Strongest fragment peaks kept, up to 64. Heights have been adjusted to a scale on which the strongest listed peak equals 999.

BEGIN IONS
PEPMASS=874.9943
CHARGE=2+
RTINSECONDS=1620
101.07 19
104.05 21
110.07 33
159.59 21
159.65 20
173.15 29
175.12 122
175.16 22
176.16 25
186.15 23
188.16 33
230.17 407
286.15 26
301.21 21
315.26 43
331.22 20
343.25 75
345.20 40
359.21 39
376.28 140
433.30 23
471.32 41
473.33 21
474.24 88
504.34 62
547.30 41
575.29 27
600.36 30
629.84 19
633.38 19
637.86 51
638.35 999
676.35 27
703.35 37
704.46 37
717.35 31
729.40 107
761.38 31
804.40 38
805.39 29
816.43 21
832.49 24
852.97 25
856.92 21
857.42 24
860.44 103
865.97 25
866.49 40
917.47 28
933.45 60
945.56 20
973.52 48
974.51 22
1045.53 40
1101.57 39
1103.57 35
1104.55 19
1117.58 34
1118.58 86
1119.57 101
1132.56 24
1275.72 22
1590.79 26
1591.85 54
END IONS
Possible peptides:
- (tmt)-EDTQTLQSLQK(tmt) (99%)
Calculated mass: 1747.9722 Da | Share of listed intensity explained: 29% | Bonds covered: 10 of 10 | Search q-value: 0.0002 | Species: Homo sapiens | Order taken from the database: none
Labelled peaks: 376.28 (y1) | 504.34 (y2) | 704.46 (y4) | 832.49 (y5) | 1275.72 (y9) | 359.21 (b1) | 474.24 (b2) | 575.29 (b3) | 703.35 (b4) | 804.40 (b5) | 917.47 (b6) | 1045.53 (b7) | 1132.56 (b8) | 331.22 (a1) | 547.30 (a3) | 866.49 (precursor-NH3^2+) | 101.07 (immonium Q) | 230.17 (intact tag)

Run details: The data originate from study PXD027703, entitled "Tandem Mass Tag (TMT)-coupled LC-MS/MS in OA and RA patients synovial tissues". Sampled organism(s): Homo sapiens. Conditions of this sample: run type: fraction series; material: synovial tissue; mixed groups: rheumatoid arthritis pools and osteoarthritis pools; extract: high pH reversed-phase peptide fraction. Proteins were proteolysed with trypsin. Spectra were acquired by HCD fragmentation; the instrument was Q Exactive.